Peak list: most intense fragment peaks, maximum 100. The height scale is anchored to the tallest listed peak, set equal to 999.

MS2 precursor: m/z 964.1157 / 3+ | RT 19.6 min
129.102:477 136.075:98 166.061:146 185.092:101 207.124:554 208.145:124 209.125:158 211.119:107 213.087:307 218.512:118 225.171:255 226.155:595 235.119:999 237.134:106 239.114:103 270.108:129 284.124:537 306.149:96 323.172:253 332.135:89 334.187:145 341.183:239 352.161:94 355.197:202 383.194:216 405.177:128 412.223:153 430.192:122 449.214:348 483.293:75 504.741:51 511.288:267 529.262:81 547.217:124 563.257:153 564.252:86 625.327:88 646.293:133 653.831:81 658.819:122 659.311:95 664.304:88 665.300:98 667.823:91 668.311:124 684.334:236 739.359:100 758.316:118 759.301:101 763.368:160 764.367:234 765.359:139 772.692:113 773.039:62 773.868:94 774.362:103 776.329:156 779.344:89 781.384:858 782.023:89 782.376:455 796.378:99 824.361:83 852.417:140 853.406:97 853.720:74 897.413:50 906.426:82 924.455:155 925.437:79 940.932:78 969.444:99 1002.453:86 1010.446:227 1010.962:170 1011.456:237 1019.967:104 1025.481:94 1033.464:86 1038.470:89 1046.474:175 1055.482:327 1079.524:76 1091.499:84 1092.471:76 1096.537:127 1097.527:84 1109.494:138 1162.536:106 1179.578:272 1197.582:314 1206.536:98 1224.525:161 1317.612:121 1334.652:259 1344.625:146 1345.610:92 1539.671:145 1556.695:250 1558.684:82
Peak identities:
ion	m/z
y6	684.334
y7 +P	781.384
y8 +A	852.417
y13	1344.625
y15 +PD	1556.695
b2 +KP	226.155
b3 +D	341.183
b4 +A	412.223
b5 +V	511.288
b6 +N	625.327
b9 +NGQ	924.455
b11 +TA	1096.537
b12 +T	1197.582
b13 +H	1334.652
b13^2+	667.823
b15^2+ +PD	773.868
b18^2+ +GYN	940.932
b19^2+ +G	969.444
b20^2+ +T	1019.967
b21^2+ +A	1055.482
y4-H2O	430.192
y5-H2O	529.262
y7-H2O	763.368
y7-NH3	764.367
y13-NH3^2+	664.304
y15-NH3	1539.671
b2-H2O	208.145
b2-NH3	209.125
b3-H2O	323.172
b10-NH3^2+	504.741
b11-NH3	1079.524
b12-H2O	1179.578
b13-NH3	1317.612
b13-H2O^2+	658.819
b13-NH3^2+	659.311
b15-NH3^2+	765.359
b20-H2O^2+	1010.962
b20-NH3^2+	1011.456
b21-H2O^2+	1046.474
a5	483.293
int(PD-CO)	185.092
int(HP-CO)	207.124
int(TH-CO)	211.119
int(PD)	213.087
int(HP)	235.119
int(HV)	237.134
int(TH)	239.114
int(PDG)	270.108
int(PDA)	284.124
int(PHV)	334.187
int(HVD)	352.161
int(PDAV)	383.194
int(PHVD)	449.214
int(PDGYN)	547.217
int(PHVDN)	563.257
Imm-Y	136.075
b15^2+ M+1	774.362
Candidate: KPDAVNNGQTATHPDGYNGTAPHVDNTV
Posterior probability: 99%
Runners-up: -
Modifications: none; Chemical formula: C121H184N38O45; Monoisotopic mass: 2889.3278 Da; Error: -0.9 ppm; Matched intensity: 69%; Cleavages seen: 15 of 27; Precursor neutral mass: 2889.325 Da

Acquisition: Conditions of this sample: organism: Alternaria alternata; material: resting conidia. Protease: trypsin. Acquisition was done on Q Exactive.